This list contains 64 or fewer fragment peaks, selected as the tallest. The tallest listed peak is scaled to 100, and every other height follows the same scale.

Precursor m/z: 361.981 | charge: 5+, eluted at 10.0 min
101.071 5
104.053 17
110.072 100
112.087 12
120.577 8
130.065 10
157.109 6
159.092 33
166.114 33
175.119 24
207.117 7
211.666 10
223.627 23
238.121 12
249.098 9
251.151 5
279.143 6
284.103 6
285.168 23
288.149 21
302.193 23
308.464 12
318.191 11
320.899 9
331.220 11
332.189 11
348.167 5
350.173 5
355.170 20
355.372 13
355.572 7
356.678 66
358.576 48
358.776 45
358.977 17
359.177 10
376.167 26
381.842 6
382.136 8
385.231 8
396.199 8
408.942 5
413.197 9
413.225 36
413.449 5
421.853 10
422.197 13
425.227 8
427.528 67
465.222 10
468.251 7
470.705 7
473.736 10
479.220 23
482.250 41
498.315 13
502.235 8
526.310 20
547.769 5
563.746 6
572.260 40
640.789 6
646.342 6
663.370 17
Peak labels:
- y1 +R, 175.119
- y2 +R, 331.220
- y2²⁺, 166.114
- y3²⁺ +D, 223.627
- y4²⁺ +E, 288.149
- y5²⁺ +H, 356.678
- y5³⁺, 238.121
- y6²⁺ +M, 422.197
- y7²⁺ +N, 479.220
- y8²⁺ +W, 572.260
- y8³⁺, 381.842
- y9²⁺ +H, 640.789
- y9³⁺, 427.528
- y10³⁺ +L, 465.222
- b2 +RQ, 285.168
- b3 +Q, 413.225
- b3²⁺, 207.117
- b4 +L, 526.310
- b5 +H, 663.370
- b5²⁺, 332.189
- b6²⁺ +W, 425.227
- b7²⁺ +N, 482.250
- b8²⁺ +M, 547.769
- y1-H2O, 157.109
- y4-H2O²⁺, 279.143
- y5-NH3²⁺, 348.167
- y6-H2O²⁺, 413.197
- y7-NH3²⁺, 470.705
- y8-NH3²⁺, 563.746
- b3-NH3, 396.199
- b5-NH3, 646.342
- b7-NH3²⁺, 473.736
- a3, 385.231
- a4, 498.315
- prec-NH3⁵⁺, 358.576
- int LH, 251.151
- int HED, 382.136
- immonium Q, 101.071
- immonium M, 104.053
- immonium H, 110.072
- immonium R-NH3, 112.087
- immonium W, 159.092
- prec-NH3⁵⁺ iso1, 358.776
- prec-NH3⁵⁺ iso2, 358.977
- prec-NH3⁵⁺ iso3, 359.177
Interpretation: RQQLHWNMHEDRR
Est. probability: 99%
Cleavages seen: 11 of 12
Source protein: E3 ubiquitin-protein ligase SHPRH (SHPRH, Q149N8)
Position in protein: 18-30
Taxon: Homo sapiens
Precursor neutral mass: 1804.869 Da

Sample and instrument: organism=Homo sapiens. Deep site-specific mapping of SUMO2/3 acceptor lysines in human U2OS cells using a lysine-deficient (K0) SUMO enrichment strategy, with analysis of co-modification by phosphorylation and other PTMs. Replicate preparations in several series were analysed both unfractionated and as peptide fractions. Recorded for this sample: strain: U2OS; material: cells; method: Q Exactive HF; fraction: F5. The enzyme used for digestion was trypsin. Fragmentation used: HCD.